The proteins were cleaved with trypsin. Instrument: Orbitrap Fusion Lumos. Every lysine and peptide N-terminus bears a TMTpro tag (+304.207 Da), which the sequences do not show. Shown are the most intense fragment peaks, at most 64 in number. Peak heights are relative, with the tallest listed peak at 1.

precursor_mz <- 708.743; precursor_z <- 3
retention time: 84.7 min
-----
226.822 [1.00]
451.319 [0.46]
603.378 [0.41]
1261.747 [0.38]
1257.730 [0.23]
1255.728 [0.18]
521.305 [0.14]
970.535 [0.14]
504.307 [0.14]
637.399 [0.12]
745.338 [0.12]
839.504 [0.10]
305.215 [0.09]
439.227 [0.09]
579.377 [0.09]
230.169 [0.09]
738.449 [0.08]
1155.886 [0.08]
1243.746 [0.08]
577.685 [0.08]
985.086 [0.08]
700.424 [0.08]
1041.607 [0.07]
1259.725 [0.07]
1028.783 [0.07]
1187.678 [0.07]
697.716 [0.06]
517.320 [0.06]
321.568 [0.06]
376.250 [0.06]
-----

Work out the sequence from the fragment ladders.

Precursor neutral mass is 2123.207 Da (m/z 708.743, charge state 3+).

y ladder from the C-terminus, baseline water + proton = 19.018:
y1 451.319: +432.301 = K(+304.21)
y2 637.399: +186.080 = W
y3 738.449: +101.050 = T
y4 839.504: +101.055 = T
y5 970.535: +131.031 = M
From the last y ion to the intact peptide (MH+): 1153.68 = residues not identified by this step

Stepping through the b ions from the N-terminus, beginning from a proton (1.007):
b1 376.250: +375.243 = A with the terminal +304.21
b2 504.307: +128.057 = Q
b3 603.378: +99.071 = V
b4 700.424: +97.046 = P
b(n) 1041.607: +341.183 = residues not identified by this step

b 1041.607 plus y 970.535 differs from the neutral mass plus two protons by 113.08 = L/I

Combined: AQVP<341.183>LMTTWK. These steps give only the mass of each gap. L is written for L/I.

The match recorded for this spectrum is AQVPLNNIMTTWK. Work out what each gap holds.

The gap of 341.183 is LNN, calculated 341.170.
The peptide's calculated mass is 2123.206 Da.

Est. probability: 99%
Peak annotations: 451.319 y1, 603.378 b3, 970.535 y5, 504.307 b2, 637.399 y2, 839.504 y4, 305.215 whole tag, 439.227 int. PLNN, 738.449 y3, 700.424 b4, 1041.607 b7, 376.250 b1